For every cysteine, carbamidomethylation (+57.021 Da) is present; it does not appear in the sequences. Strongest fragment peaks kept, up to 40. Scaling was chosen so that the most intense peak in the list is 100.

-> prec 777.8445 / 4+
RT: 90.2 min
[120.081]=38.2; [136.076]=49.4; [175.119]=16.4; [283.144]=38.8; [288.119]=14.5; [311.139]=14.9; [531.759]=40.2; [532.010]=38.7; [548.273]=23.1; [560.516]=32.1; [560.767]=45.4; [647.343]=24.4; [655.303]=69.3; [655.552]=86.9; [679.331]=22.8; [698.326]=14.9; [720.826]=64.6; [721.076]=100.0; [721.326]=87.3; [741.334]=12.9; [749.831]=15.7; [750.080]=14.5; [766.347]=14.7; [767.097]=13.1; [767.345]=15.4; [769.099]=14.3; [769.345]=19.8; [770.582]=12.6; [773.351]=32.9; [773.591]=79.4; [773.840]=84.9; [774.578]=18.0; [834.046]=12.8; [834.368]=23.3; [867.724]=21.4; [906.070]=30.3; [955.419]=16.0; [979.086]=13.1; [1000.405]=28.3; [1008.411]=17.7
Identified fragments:
175.119 → y1 +R
720.826 → y28⁴⁺
767.345 → y9-H2O
698.326 → y16-NH3²⁺
773.351 → prec-H2O⁴⁺
773.591 → prec-NH3⁴⁺
120.081 → Imm-F
136.076 → Imm-Y
721.076 → y28⁴⁺ isotope
721.326 → y28⁴⁺ 2nd isotope
773.840 → prec-NH3⁴⁺ isotope
Call: (+42.01)-ADFDTYDDRAYSSFGGGRGSRGSAGGHGSR
Confidence: 60%
Measured neutral mass: 3107.349 Da

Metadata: The sample is from Homo sapiens. Sample details: material: prostate tissue, FFPE radical prostatectomy; extract: whole cell protein extract, FASP digest; method: super-SILAC spike-in, SAX fractionation, Q Exactive. Digestion was done with trypsin. Acquired with HCD fragmentation.